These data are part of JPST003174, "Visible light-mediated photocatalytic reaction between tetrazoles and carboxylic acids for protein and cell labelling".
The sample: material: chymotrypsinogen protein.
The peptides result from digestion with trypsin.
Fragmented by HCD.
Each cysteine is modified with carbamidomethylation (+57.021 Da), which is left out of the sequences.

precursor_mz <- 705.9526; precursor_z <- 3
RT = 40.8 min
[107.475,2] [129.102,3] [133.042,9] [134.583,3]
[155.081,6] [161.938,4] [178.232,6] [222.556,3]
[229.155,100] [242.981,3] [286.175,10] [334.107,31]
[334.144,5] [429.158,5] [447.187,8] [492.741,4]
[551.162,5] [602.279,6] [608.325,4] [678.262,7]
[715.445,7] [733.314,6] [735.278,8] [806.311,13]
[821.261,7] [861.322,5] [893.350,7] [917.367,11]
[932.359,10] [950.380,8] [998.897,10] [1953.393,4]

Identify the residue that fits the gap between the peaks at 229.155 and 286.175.
Gap of 57.020 observed, consistent with residue mass 57.021 for glycine (G).

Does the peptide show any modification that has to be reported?
Yes, it bears oxidation on M3.

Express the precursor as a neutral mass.
It is 2114.836 Da, since (m/z − 1.00728) × 3 gives that value.

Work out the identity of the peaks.
229.155 y2; 334.107 b3; 806.311 b8; 932.359 b10-H2O; 286.175 y3; 133.042 immonium C(cam); 447.187 b4; 950.380 b10; 735.278 b7; 893.350 b9; 678.262 b6; 155.081 internal GP; 733.314 y8; 602.279 y7

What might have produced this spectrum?
DAM(ox)ICAGASGVSSCMGDSGGPL - very high

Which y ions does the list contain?
y2, y3, y7 and y8.

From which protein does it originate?
Chymotrypsinogen A (P00766, Bos taurus), residues 178 to 199; it is shared, with other genes numbering 1.

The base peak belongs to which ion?
m/z 229.155, ion y2, the last 2 residues (PL), charge 1+.

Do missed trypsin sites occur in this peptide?
None.